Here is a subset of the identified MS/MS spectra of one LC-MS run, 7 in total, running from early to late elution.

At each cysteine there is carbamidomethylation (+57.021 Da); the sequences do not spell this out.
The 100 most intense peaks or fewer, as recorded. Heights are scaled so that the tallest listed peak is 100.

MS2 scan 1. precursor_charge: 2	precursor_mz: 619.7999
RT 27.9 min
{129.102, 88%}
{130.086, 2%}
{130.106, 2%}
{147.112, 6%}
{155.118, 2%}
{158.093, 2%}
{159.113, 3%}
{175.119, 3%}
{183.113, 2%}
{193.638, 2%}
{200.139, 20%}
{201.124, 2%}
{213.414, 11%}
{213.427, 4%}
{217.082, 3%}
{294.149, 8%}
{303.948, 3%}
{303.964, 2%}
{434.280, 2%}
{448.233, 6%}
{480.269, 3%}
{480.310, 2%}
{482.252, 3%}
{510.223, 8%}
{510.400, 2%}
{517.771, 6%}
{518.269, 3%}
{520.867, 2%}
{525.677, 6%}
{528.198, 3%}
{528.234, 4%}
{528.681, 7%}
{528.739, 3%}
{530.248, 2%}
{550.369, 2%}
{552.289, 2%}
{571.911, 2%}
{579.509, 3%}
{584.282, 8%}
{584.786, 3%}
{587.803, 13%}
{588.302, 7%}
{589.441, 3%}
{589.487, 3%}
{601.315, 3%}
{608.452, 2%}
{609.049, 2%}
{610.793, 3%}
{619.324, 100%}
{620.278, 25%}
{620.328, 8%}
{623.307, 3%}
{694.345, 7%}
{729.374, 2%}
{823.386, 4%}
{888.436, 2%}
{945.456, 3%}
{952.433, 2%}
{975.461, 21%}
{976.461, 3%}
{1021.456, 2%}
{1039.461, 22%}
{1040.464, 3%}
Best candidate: AKSEEALSEM[Oxidation]K (99%)
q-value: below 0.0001
Fragment annotation: 129.10 y1-18; 130.09 y1-17; 130.11 y1-18 M+1; 147.11 y1; 183.11 b2-17; 200.14 b2; 294.15 y2; 510.22 y4; 528.23 b5-17; 584.28 y10^2; 584.79 y10^2 M+1; 587.80 prec-64^2; 588.30 prec-64^2 M+1; 610.79 prec-18^2; 623.31 y5; 694.35 y6; 729.37 b7; 823.39 y7; 888.44 y8-64; 945.46 b9; 952.43 y8; 975.46 y9-64; 976.46 y9-64 M+1; 1021.46 y9-18; 1039.46 y9; 1040.46 y9 M+1

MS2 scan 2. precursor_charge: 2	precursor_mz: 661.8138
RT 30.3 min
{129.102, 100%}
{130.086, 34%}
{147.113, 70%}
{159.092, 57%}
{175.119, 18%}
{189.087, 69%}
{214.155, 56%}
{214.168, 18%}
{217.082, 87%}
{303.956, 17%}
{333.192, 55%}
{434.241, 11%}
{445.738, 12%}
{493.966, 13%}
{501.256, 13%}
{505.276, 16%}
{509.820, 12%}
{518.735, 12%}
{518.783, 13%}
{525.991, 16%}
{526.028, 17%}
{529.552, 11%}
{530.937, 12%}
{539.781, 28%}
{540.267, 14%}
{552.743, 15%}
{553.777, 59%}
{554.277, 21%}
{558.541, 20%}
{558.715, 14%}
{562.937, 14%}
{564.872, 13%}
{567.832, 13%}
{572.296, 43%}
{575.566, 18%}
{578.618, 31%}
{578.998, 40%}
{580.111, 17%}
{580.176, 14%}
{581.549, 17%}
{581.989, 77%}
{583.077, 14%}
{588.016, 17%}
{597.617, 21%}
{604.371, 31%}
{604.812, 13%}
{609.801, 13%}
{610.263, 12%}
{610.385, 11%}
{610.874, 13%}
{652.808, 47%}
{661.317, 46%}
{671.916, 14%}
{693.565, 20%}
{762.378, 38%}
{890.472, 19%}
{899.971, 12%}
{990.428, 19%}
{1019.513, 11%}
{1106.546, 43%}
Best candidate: SESEKQEATWK (99%)
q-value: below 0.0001
Fragment annotation: 129.10 y1-18; 130.09 y1-17; 147.11 y1; 159.09 W immonium; 189.09 a2; 217.08 b2; 333.19 y2; 434.24 y3; 445.74 y7^2; 501.26 y8-18^2; 505.28 y4; 553.78 y9^2; 554.28 y9^2 M+1; 652.81 prec-18^2; 762.38 y6; 890.47 y7; 990.43 b9; 1019.51 y8; 1106.55 y9

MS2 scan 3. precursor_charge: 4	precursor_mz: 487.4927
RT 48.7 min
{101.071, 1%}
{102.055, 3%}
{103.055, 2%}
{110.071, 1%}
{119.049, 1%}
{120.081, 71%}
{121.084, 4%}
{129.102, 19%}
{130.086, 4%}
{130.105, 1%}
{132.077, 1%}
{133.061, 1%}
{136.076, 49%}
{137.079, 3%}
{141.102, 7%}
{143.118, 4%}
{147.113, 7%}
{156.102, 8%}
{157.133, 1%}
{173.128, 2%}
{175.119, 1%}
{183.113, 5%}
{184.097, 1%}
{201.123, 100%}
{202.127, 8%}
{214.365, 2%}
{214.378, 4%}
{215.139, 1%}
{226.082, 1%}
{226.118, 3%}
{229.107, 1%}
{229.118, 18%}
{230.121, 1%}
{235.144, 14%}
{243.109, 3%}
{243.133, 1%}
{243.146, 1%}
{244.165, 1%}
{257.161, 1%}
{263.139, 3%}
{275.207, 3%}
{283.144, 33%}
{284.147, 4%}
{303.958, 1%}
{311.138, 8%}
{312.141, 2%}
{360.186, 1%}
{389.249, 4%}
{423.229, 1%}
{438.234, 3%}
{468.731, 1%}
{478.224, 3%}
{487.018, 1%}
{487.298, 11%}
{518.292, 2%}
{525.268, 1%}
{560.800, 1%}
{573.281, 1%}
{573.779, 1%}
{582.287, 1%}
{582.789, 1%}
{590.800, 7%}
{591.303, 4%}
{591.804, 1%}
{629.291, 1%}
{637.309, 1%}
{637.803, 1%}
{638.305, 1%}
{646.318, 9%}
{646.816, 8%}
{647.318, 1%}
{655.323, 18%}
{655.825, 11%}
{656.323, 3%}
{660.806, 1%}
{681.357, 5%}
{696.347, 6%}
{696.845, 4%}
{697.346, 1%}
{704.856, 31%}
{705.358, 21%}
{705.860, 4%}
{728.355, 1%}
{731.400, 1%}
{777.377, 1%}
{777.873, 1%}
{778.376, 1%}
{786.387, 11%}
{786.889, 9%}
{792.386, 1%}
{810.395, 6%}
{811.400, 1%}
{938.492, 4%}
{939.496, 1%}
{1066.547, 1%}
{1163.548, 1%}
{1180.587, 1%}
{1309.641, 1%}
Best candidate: DIFYVENQKEYENKK (99%)
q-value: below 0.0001
Fragment annotation: 101.07 Q immonium; 102.06 E immonium; 120.08 F immonium; 121.08 F immonium M+1; 129.10 y1-18; 130.09 y1-17; 130.11 y1-18 M+1; 136.08 Y immonium; 137.08 Y immonium M+1; 147.11 y1; 201.12 a2; 202.13 a2 M+1; 229.12 b2; 230.12 b2 M+1; 235.14 YV-28 internal; 243.11 NQ internal; 243.15 NK internal; 257.16 QK internal; 263.14 YV internal; 275.21 y2; 283.14 FY-28 internal; 284.15 FY-28 internal M+1; 311.14 FY internal; 312.14 FY internal M+1; 389.25 y3; 518.29 y4; 525.27 y8-17^2; 582.29 y9-17^2; 582.79 y9-17^2 M+1; 590.80 y9^2; 591.30 y9^2 M+1; 591.80 y9^2 M+2; 646.32 y10-18^2; 646.82 y10-18^2 M+1; 647.32 y10-18^2 M+2; 655.32 y10^2; 655.83 y10^2 M+1; 656.32 y10^2 M+2; 681.36 y5; 696.35 y11-17^2; 696.85 y11-17^2 M+1; 697.35 y11-17^2 M+2; 704.86 y11^2; 705.36 y11^2 M+1; 705.86 y11^2 M+2; 777.38 y12-18^2; 777.87 y12-17^2; 778.38 y12-17^2 M+1; 786.39 y12^2; 786.89 y12^2 M+1; 792.39 y6-18; 810.40 y6; 811.40 y6 M+1; 938.49 y7; 939.50 y7 M+1; 1066.55 y8; 1180.59 y9; 1309.64 y10

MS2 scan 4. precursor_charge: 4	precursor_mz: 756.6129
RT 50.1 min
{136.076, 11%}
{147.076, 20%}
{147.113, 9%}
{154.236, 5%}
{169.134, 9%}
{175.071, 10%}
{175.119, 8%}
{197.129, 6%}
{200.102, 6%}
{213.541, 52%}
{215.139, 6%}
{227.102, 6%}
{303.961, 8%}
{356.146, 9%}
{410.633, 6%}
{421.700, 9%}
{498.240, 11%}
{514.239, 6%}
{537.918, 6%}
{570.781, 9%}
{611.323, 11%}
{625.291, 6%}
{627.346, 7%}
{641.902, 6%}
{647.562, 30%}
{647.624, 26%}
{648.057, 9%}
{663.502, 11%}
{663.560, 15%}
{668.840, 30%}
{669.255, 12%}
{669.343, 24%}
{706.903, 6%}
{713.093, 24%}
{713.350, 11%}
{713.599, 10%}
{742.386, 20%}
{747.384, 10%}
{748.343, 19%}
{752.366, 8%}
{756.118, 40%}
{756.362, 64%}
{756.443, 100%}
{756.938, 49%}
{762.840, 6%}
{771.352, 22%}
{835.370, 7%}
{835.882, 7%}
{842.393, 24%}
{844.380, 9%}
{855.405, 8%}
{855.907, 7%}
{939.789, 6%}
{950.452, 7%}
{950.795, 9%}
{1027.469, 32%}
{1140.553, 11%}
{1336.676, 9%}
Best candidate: SSPEEVKEHSGQQTYPVLGQACLGHER (90%)
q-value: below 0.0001
Fragment annotation: 136.08 Y immonium; 147.08 a2; 169.13 PV-28 internal; 175.07 b2; 175.12 y1; 197.13 PV internal; 200.10 QA internal; 227.10 PE internal; 356.15 PEE internal; 421.70 y7^2; 498.24 y4; 514.24 y9^2; 570.78 y10^2; 611.32 y5; 668.84 y12^2; 669.34 y12^2 M+1; 713.09 y25^4; 713.35 y19^3; 762.84 b14^2; 771.35 y6; 835.37 b15-18^2; 842.39 y7; 844.38 b15^2; 1027.47 y9; 1140.55 y10; 1336.68 y12

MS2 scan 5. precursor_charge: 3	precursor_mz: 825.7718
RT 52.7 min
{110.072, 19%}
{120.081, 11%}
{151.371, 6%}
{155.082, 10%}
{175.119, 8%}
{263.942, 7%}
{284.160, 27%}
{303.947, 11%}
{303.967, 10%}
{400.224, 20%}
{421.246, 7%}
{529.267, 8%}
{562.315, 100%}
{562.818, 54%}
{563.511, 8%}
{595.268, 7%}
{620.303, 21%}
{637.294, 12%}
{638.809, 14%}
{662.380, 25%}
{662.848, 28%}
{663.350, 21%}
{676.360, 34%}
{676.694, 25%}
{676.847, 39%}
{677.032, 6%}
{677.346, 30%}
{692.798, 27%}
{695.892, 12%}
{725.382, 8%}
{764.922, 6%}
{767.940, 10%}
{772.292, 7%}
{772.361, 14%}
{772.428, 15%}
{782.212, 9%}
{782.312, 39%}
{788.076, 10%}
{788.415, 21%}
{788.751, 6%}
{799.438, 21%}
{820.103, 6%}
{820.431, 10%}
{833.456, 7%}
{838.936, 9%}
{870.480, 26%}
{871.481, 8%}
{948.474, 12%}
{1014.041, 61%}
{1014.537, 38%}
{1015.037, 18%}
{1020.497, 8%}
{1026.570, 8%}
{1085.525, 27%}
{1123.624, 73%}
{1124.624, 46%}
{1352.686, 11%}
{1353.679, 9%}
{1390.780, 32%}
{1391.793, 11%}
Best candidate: LSTFPQHHHPGIPGVAHSVISTR (90%)
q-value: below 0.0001
Fragment annotation: 110.07 H immonium; 120.08 F immonium; 155.08 PG internal; 175.12 y1; 284.16 b3-18; 400.22 y7^2; 562.32 y11^2; 562.82 y11^2 M+1; 620.30 b11^2; 637.29 PQHHH internal; 662.38 y6; 676.85 b12^2; 677.35 b12^2 M+1; 695.89 y14^2; 725.38 y20^3; 788.08 y22^3; 788.42 y22^3 M+1; 788.75 y22^3 M+2; 799.44 y7; 820.10 prec-17^3; 820.43 prec-17^3 M+1; 838.94 b16^2; 870.48 y8; 871.48 y8 M+1; 948.47 b8; 1014.04 y19^2; 1014.54 y19^2 M+1; 1015.04 y19^2 M+2; 1026.57 y10; 1085.53 b9; 1123.62 y11; 1124.62 y11 M+1; 1352.69 b12; 1353.68 b12 M+1; 1390.78 y14; 1391.79 y14 M+1

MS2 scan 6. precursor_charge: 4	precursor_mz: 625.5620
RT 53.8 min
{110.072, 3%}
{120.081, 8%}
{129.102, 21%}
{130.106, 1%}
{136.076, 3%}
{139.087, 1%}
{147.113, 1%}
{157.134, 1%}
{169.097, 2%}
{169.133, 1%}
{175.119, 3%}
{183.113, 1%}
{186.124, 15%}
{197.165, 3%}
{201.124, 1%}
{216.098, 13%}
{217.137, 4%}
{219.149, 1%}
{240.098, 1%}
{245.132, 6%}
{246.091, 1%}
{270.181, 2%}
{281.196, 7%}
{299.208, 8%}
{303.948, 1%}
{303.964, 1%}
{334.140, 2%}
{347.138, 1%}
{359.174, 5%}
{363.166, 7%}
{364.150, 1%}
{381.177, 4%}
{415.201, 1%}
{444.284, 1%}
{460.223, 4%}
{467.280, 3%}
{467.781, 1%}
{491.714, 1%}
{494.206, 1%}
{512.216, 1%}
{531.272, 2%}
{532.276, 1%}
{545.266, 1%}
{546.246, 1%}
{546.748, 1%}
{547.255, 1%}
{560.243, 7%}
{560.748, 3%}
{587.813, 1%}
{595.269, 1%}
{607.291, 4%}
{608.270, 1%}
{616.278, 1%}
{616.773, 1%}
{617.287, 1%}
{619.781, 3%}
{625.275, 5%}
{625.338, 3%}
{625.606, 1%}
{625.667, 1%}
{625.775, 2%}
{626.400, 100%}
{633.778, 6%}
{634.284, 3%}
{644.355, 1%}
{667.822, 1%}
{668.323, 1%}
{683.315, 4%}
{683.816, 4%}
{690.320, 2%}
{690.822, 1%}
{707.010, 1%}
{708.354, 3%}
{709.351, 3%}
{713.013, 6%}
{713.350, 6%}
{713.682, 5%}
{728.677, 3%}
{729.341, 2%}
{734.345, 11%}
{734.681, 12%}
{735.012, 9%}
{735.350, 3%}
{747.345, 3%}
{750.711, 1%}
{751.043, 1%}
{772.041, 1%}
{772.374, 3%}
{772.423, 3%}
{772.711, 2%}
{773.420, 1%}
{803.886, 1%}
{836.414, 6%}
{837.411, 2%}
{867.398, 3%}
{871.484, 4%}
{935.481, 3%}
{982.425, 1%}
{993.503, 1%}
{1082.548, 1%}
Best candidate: GKLPGQERPSDDHFVQIM[Oxidation]CIR (99%)
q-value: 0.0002
Fragment annotation: 110.07 H immonium; 120.08 F immonium; 169.10 b2-17; 175.12 y1; 186.12 b2; 281.20 b3-18; 299.21 b3; 531.27 y4-64; 532.28 y4-64 M+1; 595.27 y4; 644.36 y5-64; 667.82 y10^2; 668.32 y10^2 M+1; 708.35 y5; 709.35 b13^2; 734.35 y18^3; 734.68 y18^3 M+1; 735.01 y18^3 M+2; 735.35 y18^3 M+3; 772.04 y19^3; 772.37 y19^3 M+1; 772.71 y19^3 M+2; 836.41 y6; 837.41 y6 M+1; 871.48 y7-64; 935.48 y7; 1082.55 y8

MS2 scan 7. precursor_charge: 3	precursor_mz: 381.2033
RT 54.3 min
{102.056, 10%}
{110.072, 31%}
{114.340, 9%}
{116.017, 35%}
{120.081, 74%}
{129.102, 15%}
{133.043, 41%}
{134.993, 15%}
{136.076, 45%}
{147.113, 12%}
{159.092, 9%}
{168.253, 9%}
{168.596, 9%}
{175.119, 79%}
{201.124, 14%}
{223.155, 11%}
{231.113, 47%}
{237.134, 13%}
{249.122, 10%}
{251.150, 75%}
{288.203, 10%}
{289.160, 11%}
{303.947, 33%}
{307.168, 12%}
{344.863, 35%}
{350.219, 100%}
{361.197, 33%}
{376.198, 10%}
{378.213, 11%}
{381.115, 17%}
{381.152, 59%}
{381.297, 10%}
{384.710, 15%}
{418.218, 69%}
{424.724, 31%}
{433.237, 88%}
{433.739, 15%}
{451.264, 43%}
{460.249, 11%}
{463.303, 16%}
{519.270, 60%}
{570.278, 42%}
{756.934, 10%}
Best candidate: LHVLCTGWR (99%)
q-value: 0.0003
Fragment annotation: 110.07 H immonium; 133.04 C(cam) immonium; 159.09 W immonium; 175.12 y1; 223.16 a2; 237.13 HV internal; 251.15 b2; 350.22 b3; 361.20 y2; 418.22 y3; 463.30 b4; 519.27 y4

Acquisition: The sample is from Mus musculus. Sample conditions: strain: mHippoE-2; material: hippocampal cell line lysate; extract: RNA pulldown, streptavidin-agarose, biotin elution. The digestion used trypsin. For these measurements the instrument was Q Exactive HF.